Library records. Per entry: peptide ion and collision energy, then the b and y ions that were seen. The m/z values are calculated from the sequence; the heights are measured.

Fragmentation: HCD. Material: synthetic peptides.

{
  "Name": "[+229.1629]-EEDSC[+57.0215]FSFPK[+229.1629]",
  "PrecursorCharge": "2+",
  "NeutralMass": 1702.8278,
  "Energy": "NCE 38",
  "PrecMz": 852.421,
  "mz": [359.213, 376.276, 473.328, 488.255, 603.282, 620.397, 690.314, 707.429, 850.345, 854.497, 997.413, 1014.528, 1084.445, 1101.560, 1216.587, 1231.514, 1345.630],
  "y": [21, 17, 100, 13, 38, 10, 7, 8, 12, 4, 9, 2, 14, 5, 1, 6, 1],
  "annotation": ["b1", "y1", "y2", "b2", "b3", "y3", "b4", "y4", "b5", "y5", "b6", "y6", "b7", "y7", "y8", "b8", "y9"]
}

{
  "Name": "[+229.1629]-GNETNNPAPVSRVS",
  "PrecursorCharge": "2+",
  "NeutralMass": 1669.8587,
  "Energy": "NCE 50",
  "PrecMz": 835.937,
  "mz": [205.118, 287.192, 361.219, 401.235, 448.251, 530.277, 631.325, 644.373, 745.368, 812.462, 859.411, 926.505, 956.464, 1027.501, 1141.596],
  "y": [7, 37, 10, 45, 11, 65, 39, 24, 78, 26, 100, 5, 8, 6, 6],
  "annotation": ["y2", "b1", "y3", "b2", "y4", "b3", "b4", "y6", "b5", "y8", "b6", "y9", "b7", "b8", "y11"]
}

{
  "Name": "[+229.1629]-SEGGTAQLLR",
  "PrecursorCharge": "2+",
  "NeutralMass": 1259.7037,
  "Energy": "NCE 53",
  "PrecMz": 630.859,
  "mz": [175.119, 288.203, 317.202, 401.287, 446.245, 503.266, 529.346, 560.288, 600.383, 661.335, 732.373, 815.473, 860.431],
  "y": [100, 11, 28, 5, 34, 21, 2, 50, 3, 60, 20, 4, 6],
  "annotation": ["y1", "y2", "b1", "y3", "b2", "b3", "y4", "b4", "y5", "b5", "b6", "y8", "b7"]
}

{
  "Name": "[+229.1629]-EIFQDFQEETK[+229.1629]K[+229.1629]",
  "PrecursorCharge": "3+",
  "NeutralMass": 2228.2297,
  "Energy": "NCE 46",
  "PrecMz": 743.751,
  "mz": [359.213, 367.270, 376.276, 417.794, 472.297, 482.316, 546.837, 610.866, 619.365, 684.400, 733.534, 747.424, 834.581, 862.451, 963.624, 1009.519, 1092.667, 1137.578, 1266.620, 1395.663],
  "y": [100, 2, 29, 3, 52, 1, 2, 1, 26, 3, 4, 9, 6, 40, 4, 5, 4, 4, 2, 1],
  "annotation": ["b1", "y2++", "y1", "y3++", "b2", "y4++", "y5++", "y6++", "b3", "y7++", "y2", "b4", "y3", "b5", "y4", "b6", "y5", "b7", "b8", "b9"]
}

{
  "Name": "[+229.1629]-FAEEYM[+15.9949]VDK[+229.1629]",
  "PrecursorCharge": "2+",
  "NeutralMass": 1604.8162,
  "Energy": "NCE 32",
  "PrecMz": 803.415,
  "mz": [376.276, 377.239, 448.276, 491.303, 577.318, 590.371, 706.361, 737.406, 869.424, 900.470, 1016.460, 1029.512, 1115.528, 1158.555, 1229.592, 1230.555],
  "y": [100, 37, 24, 23, 35, 16, 47, 3, 32, 6, 7, 4, 4, 4, 6, 14],
  "annotation": ["y1", "b1", "b2", "y2", "b3", "y3", "b4", "y4", "b5", "y5", "b6", "y6", "b7", "y7", "y8", "b8"]
}

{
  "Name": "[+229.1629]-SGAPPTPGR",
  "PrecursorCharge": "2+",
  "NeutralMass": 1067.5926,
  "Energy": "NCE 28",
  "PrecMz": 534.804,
  "mz": [175.119, 317.202, 329.193, 374.224, 445.261, 527.294, 542.314, 624.346, 740.414, 752.405, 894.488],
  "y": [31, 23, 27, 10, 100, 16, 8, 73, 73, 25, 16],
  "annotation": ["y1", "b1", "y3", "b2", "b3", "y5", "b4", "y6", "b6", "y8", "b8"]
}